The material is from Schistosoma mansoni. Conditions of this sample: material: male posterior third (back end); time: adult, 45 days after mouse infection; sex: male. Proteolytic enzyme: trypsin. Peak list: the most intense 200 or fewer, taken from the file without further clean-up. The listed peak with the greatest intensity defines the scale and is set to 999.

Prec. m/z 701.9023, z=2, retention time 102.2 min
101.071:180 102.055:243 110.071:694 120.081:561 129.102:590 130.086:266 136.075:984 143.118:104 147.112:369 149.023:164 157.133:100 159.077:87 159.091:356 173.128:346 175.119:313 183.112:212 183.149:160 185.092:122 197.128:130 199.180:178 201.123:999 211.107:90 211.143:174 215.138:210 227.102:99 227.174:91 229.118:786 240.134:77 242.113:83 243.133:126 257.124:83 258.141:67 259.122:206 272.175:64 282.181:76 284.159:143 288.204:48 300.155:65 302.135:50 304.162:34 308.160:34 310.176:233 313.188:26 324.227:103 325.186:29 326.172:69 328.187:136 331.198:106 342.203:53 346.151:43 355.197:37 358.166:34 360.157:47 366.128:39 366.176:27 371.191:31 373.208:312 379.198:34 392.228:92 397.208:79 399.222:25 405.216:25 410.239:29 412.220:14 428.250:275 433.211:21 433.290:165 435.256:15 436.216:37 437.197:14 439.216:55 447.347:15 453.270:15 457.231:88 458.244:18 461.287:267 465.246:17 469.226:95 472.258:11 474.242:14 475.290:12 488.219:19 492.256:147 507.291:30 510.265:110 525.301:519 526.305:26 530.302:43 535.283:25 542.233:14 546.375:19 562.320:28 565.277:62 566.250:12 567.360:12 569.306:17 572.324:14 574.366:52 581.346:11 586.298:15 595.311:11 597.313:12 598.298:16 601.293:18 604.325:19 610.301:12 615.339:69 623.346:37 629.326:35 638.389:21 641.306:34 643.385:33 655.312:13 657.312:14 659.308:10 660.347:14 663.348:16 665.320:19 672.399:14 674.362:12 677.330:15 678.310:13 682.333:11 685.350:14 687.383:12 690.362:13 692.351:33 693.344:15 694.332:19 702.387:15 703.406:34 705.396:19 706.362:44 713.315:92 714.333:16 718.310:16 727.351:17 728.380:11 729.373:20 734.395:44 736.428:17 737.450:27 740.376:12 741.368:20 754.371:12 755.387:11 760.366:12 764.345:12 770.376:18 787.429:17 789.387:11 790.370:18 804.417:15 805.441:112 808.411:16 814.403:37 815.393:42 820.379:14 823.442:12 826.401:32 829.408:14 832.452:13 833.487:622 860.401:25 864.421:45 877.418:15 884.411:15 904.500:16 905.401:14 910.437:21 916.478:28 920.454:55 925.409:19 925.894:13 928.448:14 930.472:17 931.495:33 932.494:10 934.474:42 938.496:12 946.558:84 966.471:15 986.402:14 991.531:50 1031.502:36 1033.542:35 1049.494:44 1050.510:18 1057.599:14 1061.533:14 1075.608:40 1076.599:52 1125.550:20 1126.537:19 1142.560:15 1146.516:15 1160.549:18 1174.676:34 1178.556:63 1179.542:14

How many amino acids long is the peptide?
The peptide is 12 residues long.

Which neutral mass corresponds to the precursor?
Applying (m/z − 1.00728) × 2 yields 1401.790 Da.

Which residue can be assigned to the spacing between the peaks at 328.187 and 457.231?
The peaks are 129.044 apart, matching glutamate (E) with residue mass 129.043.

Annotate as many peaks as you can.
[(102.055, "a1"), (110.071, "immonium H"), (129.102, "y1-H2O"), (130.086, "y1-NH3"), (147.112, "y1"), (201.123, "a2"), (211.107, "b2-H2O"), (229.118, "b2"), (258.141, "y2-H2O"), (310.176, "b3-H2O"), (324.227, "int(LPL)"), (328.187, "b3"), (342.203, "int(VEL)"), (355.197, "y3-H2O"), (373.208, "y3"), (439.216, "b4-H2O"), (453.270, "int(ELPL)"), (457.231, "b4"), (461.287, "int(PLLH)"), (492.256, "y4-H2O"), (510.265, "y4"), (623.346, "y5"), (687.383, "int(PLLHPE)"), (736.428, "y6"), (833.487, "y7"), (946.558, "y8"), (1057.599, "y9-H2O"), (1075.608, "y9"), (1174.676, "y10")]

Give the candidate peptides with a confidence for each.
EVVELPLLHPEK (secure)

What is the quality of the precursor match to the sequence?
The error is +2.3 ppm relative to the theoretical m/z of 701.9007.

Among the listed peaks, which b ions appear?
b2, b3 and b4.